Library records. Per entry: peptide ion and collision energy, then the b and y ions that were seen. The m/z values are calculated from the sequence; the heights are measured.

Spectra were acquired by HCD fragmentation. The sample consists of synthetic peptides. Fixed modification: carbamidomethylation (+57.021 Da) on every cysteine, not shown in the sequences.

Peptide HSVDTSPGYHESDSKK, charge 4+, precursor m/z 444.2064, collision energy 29
147.113 16 y1
225.098 19 b2
275.208 3 y2
324.167 10 b3
347.174 1 y6^2+
362.240 13 y3
383.184 30 y10^3+
412.195 1 y11^3+
415.704 9 y7^2+
439.194 27 b4
477.267 3 y4
497.235 5 y8^2+
517.242 3 y14^3+
525.746 25 y9^2+
540.241 29 b5
541.239 6 b10^2+
543.238 1 b15^3+
564.299 8 y5
574.273 100 y10^2+
617.789 4 y11^2+
627.273 5 b6
693.341 10 y6
830.400 10 y7
993.464 2 y8
1050.485 5 y9

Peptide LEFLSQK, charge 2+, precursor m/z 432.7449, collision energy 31
147.113 21 y1
243.134 55 b2
275.171 10 y2
362.203 53 y3
390.202 12 b3
475.287 26 y4
503.286 4 b4
622.356 100 y5
751.398 44 y6

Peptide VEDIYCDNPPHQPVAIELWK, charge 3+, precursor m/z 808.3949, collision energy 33
147.113 17 y1
229.118 52 b2
288.163 3 y4^2+
333.192 36 y2
344.145 100 b3
446.276 13 y3
457.229 6 b4
575.319 12 y4
610.843 3 y10^2+
659.369 6 y11^2+
688.403 6 y5
707.896 58 y12^2+
759.440 10 y6
764.917 9 y13^2+
822.431 6 y14^2+
902.446 15 y15^2+
955.561 29 y8
983.978 27 y16^2+
1040.520 5 y17^2+
1083.620 10 y9
1098.033 6 y18^2+
1162.554 4 y19^2+
1220.679 6 y10
1317.731 12 y11
1414.784 9 y12

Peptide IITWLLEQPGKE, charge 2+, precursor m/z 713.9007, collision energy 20
148.060 5 y1
227.175 48 b2
276.155 6 y2
328.223 23 b3
333.177 4 y3
430.230 100 y4
457.253 1 y8^2+
514.302 21 b4
550.293 4 y9^2+
558.288 20 y5
600.817 30 y10^2+
627.386 27 b5
640.374 7 b11^2+
657.359 2 y11^2+
687.331 25 y6
740.471 15 b6
800.415 38 y7
869.513 12 b7
913.499 24 y8
997.572 27 b8
1094.625 1 b9
1099.578 16 y9
1151.646 2 b10
1200.626 44 y10
1279.741 1 b11
1313.710 2 y11

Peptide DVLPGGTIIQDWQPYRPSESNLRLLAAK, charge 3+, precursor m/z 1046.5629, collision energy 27
147.113 4 y1
215.103 73 b2
328.187 18 b3
727.926 4 y13^2+
857.984 24 y15^2+
922.013 5 y16^2+
1015.053 34 y17^2+
1072.566 16 y18^2+
1136.595 22 y19^2+
1193.137 30 y20^2+
1249.679 13 y21^2+
1300.203 8 y22^2+
1328.714 6 y23^2+
1357.225 18 y24^2+
1405.751 100 y25^2+

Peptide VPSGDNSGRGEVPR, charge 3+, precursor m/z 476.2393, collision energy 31
175.119 1 y1
197.128 4 b2
272.172 1 y2
284.160 1 b3
371.240 3 y3
429.233 1 y8^2+
456.209 1 b5
486.254 27 y9^2+
528.739 1 b11^2+
543.768 7 y10^2+
557.304 2 y5
572.279 31 y11^2+
615.795 100 y12^2+
664.321 38 y13^2+
1056.470 1 b11

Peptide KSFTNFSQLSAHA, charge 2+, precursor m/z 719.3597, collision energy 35
216.134 11 b2
227.114 100 y2
298.151 21 y3
385.183 28 y4
498.267 9 y5
626.326 9 y6
713.358 18 y7
860.426 13 y8
940.452 10 b8
974.469 12 y9
1075.517 6 y10
1211.605 6 b11
1309.617 6 y12

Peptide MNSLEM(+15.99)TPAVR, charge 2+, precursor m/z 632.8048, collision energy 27
175.119 19 y1
246.091 60 b2
274.187 4 y2
333.123 40 b3
345.224 4 y3
345.684 1 y6^2+
410.205 8 y7^2+
442.277 60 y4
446.207 5 b4
466.747 8 y8^2+
510.263 11 y9^2+
543.325 37 y5
567.285 12 y10^2+
575.249 6 b5
690.360 58 y6
722.285 2 b6
819.403 100 y7
823.332 3 b7
920.385 1 b8
932.487 33 y8
991.422 1 b9
1019.519 65 y9
1090.491 1 b10
1133.562 12 y10

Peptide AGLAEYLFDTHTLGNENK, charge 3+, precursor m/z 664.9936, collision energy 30
129.066 11 b2
147.113 22 y1
242.150 86 b3
261.156 29 y2
313.187 21 b4
442.230 13 b5
456.730 9 y8^2+
507.254 19 y9^2+
561.263 20 y5
564.768 18 y10^2+
605.293 5 b6
638.302 56 y11^2+
674.347 16 y6
694.844 63 y12^2+
775.394 26 y7
776.376 100 y13^2+
840.897 62 y14^2+
876.415 87 y15^2+
912.453 17 y8
932.957 8 y16^2+
961.468 9 y17^2+
1013.501 21 y9
1128.528 20 y10
1275.596 24 y11
1388.680 7 y12

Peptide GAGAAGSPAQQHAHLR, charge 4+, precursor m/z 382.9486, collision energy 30
129.066 49 b2
175.119 19 y1
186.087 16 b3
213.135 3 y3^2+
257.124 12 b4
288.203 14 y2
317.183 7 y5^2+
328.162 6 b5
353.193 53 y9^3+
381.212 3 y6^2+
385.183 4 b6
425.262 25 y3
445.241 17 y7^2+
480.760 47 y8^2+
496.299 33 y4
529.286 100 y9^2+
572.802 11 y10^2+
601.313 18 y11^2+
633.358 33 y5
636.831 13 y12^2+
761.417 25 y6
889.475 13 y7
960.512 8 y8

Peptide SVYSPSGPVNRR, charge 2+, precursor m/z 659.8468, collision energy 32
175.119 37 y1
187.108 61 b2
350.171 60 b3
437.203 15 b4
441.749 100 y8^2+
485.265 77 y9^2+
566.797 77 y10^2+
616.331 28 y11^2+
785.438 21 y7
882.490 64 y8
969.522 32 y9
1132.586 14 y10

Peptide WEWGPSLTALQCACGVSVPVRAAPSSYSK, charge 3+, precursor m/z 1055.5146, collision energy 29
147.113 6 y1
234.145 14 y2
316.129 100 b2
397.208 6 y3
484.240 6 y4
502.208 17 b3
559.230 40 b4
571.272 3 y5
581.814 18 y11^2+
631.349 4 y12^2+
668.325 34 y6
674.865 14 y13^2+
739.362 4 y7
743.315 4 b6
752.910 8 y15^2+
810.399 3 y8
832.925 9 y16^2+
856.399 9 b7
868.443 12 y17^2+
948.459 22 y18^2+
957.446 5 b8
966.500 5 y9
1012.488 33 y19^2+
1028.484 6 b9
1069.030 29 y20^2+
1104.549 36 y21^2+
1155.073 55 y22^2+
1162.621 44 y11
1211.615 12 y23^2+
1255.130 6 y24^2+
1261.690 6 y12
1303.657 31 y25^2+
1332.168 30 y26^2+
1348.722 16 y13
1425.207 8 y27^2+
1504.812 6 y15

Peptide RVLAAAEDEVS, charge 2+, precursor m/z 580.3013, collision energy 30
106.050 5 y1
205.118 13 y2
291.690 2 b6^2+
356.211 5 b7^2+
369.261 6 b3
413.725 8 b8^2+
440.298 7 b4
478.246 3 b9^2+
511.335 18 b5
582.372 21 b6
711.415 23 b7
826.442 35 b8
955.484 100 b9
1054.553 2 b10

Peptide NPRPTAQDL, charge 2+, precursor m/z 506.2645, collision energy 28
132.102 35 y1
247.129 66 y2
319.174 7 b6^2+
368.204 32 b3
375.187 13 y3
383.204 17 b7^2+
440.717 48 b8^2+
446.225 2 y4
449.243 9 y8^2+
465.257 1 b4
566.305 18 b5
637.342 58 b6
644.325 15 y6
765.400 100 b7
800.426 5 y7
880.427 64 b8
897.479 5 y8